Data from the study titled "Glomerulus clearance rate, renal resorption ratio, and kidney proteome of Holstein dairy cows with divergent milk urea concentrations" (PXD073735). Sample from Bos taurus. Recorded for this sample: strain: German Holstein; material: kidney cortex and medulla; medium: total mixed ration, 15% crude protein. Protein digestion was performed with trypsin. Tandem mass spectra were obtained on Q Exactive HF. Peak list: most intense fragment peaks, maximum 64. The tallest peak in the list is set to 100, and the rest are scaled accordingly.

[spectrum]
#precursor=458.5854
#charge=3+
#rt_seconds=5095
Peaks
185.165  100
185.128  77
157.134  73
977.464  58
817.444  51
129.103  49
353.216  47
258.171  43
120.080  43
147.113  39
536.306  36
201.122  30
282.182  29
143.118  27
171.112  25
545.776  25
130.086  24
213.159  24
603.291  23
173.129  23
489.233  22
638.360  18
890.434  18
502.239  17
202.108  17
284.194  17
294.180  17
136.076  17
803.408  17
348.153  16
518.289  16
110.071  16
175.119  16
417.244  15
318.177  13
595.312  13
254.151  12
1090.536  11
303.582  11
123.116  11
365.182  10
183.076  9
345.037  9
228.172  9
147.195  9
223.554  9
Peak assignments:
147.113 y1+
365.182 y2+
502.239 y3+
603.291 y4+
803.408 y6+
890.434 y7+
977.464 y8+
489.233 y8++
1090.536 y9+
545.776 y9++
595.312 y10++
185.128 b2+
284.194 b3+
129.103 y1-H2O+
130.086 y1-NH3+
348.153 y2-NH3+
157.134 a2+
110.071 imm. H
Candidate peptides:
1) LAVLSSSLTHW[+31.9898]K - 90%
Calculated mass: 1372.7351 Da; Bond coverage: 9 of 11; Neutral mass: 1372.734 Da; Stretches of unproven order: L1-A2, S7-L8